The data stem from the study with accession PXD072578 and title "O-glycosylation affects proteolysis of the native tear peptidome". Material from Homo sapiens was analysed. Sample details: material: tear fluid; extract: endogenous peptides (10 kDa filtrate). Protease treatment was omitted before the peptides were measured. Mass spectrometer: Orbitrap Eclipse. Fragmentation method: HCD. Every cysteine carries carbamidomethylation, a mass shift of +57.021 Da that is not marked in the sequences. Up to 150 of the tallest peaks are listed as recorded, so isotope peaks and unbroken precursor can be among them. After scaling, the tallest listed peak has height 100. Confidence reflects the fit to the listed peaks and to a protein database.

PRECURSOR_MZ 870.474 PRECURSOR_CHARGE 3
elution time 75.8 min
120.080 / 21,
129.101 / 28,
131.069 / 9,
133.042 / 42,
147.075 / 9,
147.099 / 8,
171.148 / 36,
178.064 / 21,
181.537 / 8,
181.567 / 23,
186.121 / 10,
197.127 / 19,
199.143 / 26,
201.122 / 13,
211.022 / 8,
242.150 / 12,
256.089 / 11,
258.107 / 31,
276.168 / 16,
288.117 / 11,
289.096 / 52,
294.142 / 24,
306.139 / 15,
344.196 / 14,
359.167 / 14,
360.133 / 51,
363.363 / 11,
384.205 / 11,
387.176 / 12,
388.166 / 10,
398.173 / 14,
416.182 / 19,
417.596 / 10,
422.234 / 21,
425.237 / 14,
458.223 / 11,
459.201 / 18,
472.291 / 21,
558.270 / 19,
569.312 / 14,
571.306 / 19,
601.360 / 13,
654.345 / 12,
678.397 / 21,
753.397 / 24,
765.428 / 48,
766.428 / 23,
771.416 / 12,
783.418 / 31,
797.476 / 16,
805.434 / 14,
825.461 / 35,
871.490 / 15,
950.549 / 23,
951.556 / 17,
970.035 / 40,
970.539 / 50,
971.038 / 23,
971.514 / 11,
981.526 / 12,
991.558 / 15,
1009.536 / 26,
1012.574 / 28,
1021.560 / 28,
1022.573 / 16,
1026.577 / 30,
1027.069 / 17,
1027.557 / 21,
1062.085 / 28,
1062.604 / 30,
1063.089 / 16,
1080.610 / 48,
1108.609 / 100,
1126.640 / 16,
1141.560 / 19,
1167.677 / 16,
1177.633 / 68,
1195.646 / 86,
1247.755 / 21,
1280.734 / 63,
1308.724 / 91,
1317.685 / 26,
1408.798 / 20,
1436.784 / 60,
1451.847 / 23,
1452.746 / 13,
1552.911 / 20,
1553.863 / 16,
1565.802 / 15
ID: VVCQALGSEITGFLLAGKPVFKFQ
Assignment confidence: 0.99
Close rivals: none close
Theoretical neutral mass: 2608.4087 Da
Matched intensity: 35%
Bonds covered: 16 of 23
Protein: Secretoglobin family 1D member 1 (SCGB1D1, O95968)
Location: 22-45
Taxon: Homo sapiens
Interpreted peaks: internal CQA = 360.133; y18^2+i = 970.539; y6 = 765.428; immonium C(cam) = 133.042; y18^2 = 970.035; a2 = 171.148; y19^2 = 1026.577; y20^2 = 1062.085; y9 = 1021.560; b2 = 199.143; y2 = 294.142; y8 = 950.549; y13 = 1451.847; y18^2+2i = 971.038; y6+i = 766.428; internal KPVF = 472.291; y3 = 422.234; immonium F = 120.080; y11 = 1247.755; y14 = 1552.911; b5 = 558.270; b11-17 = 1141.560; internal VCQA = 459.201; y8+i = 951.556; b3 = 359.167; y4 = 569.312; internal PVF = 344.196; internal ALG = 242.150; b19^2 = 971.514; internal VCQ = 388.166; y1 = 147.075